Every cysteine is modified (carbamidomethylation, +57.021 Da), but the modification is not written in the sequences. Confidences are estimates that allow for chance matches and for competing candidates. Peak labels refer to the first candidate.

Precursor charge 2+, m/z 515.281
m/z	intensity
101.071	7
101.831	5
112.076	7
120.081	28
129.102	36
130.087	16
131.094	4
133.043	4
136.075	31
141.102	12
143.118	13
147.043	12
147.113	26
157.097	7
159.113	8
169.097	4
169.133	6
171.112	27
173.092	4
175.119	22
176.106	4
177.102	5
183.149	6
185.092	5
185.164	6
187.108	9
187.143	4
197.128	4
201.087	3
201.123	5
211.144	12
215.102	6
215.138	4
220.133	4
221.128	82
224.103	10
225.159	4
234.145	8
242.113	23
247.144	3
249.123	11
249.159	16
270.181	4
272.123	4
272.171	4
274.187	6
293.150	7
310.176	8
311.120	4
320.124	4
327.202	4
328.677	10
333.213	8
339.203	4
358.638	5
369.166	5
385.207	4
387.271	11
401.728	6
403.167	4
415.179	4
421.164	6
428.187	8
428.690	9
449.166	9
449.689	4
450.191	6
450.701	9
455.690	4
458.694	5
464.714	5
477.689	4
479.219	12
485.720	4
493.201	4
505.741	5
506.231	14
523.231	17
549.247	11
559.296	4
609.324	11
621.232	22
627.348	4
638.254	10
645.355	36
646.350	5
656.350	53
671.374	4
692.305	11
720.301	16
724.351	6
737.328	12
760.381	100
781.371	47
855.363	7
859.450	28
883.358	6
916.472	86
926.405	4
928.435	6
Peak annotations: {"175.12": "y(1) +R", "274.19": "y(2) +V", "387.27": "y(3) +L", "645.36": "y(5) +EE", "760.38": "y(6) +D", "859.45": "y(7) +V", "916.47": "y(8) +G", "171.11": "b(2) +LG", "270.18": "b(3) +V", "385.21": "b(4) +D", "627.35": "y(5)-H2O", "143.12": "a(2)", "272.12": "internal GVD"}
Peptide: LGVDEELVR (confidence 0.99)
PTMs: none | Chemical formula: C44H76N12O16 | Calculated monoisotopic mass: 1028.5502 Da | Cleavages seen: 7 of 8 | Measured neutral mass: 1028.547 Da | Order taken from the database: none
Likely co-fragmented peptide: TFGDFEVSK/2 at m/z 515.25, with y(1) 147.11, y(2) 234.15, b(2) 249.12, y(3) 333.21, y(5) 609.32, y(6) 724.35, y(7) 781.37, y(8) 928.44

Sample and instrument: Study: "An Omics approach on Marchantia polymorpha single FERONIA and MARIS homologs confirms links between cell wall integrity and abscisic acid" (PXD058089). The sample was prepared from Marchantia polymorpha. The sample: run type: fraction series; material: thallus with rhizoids; pooled conditions: Tak-1, Tak-2, Mpfer-1, Mpmri-1; extract: strong cation exchange fractionation; fraction: SCX fraction 5. Protease used: trypsin. The spectra come from Q Exactive Plus, and fragmentation was by HCD.